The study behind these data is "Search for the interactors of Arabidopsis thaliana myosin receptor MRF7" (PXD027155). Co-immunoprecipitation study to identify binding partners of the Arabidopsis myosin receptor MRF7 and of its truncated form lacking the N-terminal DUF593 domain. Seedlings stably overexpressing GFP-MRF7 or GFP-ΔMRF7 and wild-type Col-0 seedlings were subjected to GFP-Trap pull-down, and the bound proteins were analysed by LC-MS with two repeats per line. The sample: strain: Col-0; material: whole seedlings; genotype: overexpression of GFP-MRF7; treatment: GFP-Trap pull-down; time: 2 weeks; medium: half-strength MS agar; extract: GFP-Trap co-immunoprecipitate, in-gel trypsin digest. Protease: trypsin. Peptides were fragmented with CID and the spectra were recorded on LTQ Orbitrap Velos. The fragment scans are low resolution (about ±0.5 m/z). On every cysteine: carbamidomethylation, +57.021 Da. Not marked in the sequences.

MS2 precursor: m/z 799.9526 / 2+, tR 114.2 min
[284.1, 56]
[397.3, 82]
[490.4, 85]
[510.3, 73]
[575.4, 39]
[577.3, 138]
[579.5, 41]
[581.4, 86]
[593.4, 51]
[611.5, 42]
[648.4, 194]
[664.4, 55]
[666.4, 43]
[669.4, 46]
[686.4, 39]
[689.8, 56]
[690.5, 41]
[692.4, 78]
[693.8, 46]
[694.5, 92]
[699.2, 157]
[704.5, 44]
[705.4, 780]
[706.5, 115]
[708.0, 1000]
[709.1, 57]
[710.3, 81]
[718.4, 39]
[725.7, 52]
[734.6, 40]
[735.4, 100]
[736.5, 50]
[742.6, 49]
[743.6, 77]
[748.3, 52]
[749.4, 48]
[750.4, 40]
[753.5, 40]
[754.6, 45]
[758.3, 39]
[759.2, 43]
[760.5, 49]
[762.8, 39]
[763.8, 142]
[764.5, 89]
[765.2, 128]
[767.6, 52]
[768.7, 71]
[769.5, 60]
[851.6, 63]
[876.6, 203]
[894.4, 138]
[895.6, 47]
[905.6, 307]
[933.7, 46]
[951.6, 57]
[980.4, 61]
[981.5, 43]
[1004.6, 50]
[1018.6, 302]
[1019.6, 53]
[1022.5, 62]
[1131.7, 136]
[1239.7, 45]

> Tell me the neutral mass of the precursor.
In daltons, 1597.891, from (m/z − 1.00728) × 2.

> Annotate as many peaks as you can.
490.4 → y4
577.3 → y5
648.4 → y6
705.4 → y7
905.6 → y9
1018.6 → y10
1131.7 → y11
708.0 → y13²⁺
743.6 → y14²⁺
581.4 → b5
694.5 → b6
951.6 → b9
699.2 → y13-H2O²⁺
876.6 → b8-H2O
933.7 → b9-H2O
1004.6 → b10-H2O
666.4 → a6
706.5 → y7+i
1019.6 → y10+i

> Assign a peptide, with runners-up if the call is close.
IAPWILTVGASTVDR
Confidence: 0.99
Runners-up: none in contention

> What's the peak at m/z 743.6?
mz=743.6; ion=y14²⁺; description=the last 14 residues (APWILTVGASTVDR), charge 2+